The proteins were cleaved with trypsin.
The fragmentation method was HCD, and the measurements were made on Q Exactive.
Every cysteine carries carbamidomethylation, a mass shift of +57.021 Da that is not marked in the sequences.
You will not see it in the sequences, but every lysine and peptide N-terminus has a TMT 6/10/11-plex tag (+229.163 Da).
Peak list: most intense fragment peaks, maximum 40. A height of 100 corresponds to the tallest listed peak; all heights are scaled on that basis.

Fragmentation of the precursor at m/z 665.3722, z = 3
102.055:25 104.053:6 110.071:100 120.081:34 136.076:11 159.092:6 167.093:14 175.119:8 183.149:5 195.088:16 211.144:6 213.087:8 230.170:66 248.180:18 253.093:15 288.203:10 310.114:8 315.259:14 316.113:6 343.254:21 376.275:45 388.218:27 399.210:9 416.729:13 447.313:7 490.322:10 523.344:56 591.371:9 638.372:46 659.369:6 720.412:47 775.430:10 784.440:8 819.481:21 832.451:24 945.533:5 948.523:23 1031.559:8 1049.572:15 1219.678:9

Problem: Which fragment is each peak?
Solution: y1+ +K = 376.275, y2+ +F = 523.344, y3+ +D = 638.372, y4+ +H = 775.430, y4++ = 388.218, y5+ +G = 832.451, y5++ = 416.729, y6+ +L = 945.533, b1+ +I = 343.254, b2+ +F = 490.322, b3+ +T = 591.371, b4+ +E = 720.412, b5+ +V = 819.481, b6+ +E = 948.523, b7+ +T = 1049.572, b9+ +LG = 1219.678, b7-H2O+ = 1031.559, a1+ = 315.259, precursor-H2O+++ = 659.369, int. GH-CO = 167.093, int. GH = 195.088, int. HD = 253.093, int. GHD = 310.114, imm. E = 102.055, imm. H = 110.071, imm. F = 120.081, tag ion = 230.170

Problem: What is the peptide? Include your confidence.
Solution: IFTEVETLGHDFK (near certain)

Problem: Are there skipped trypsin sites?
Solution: Count: 0.

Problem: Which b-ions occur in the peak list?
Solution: b1, b2, b3, b4, b5, b6, b7 and b9.

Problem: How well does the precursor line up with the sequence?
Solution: Since the calculated m/z is 665.3715, the error works out to +1.1 ppm.

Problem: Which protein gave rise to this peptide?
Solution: Elastin microfibril interfacer 1a (emilin1a, I3IYD9), residues 535 to 547.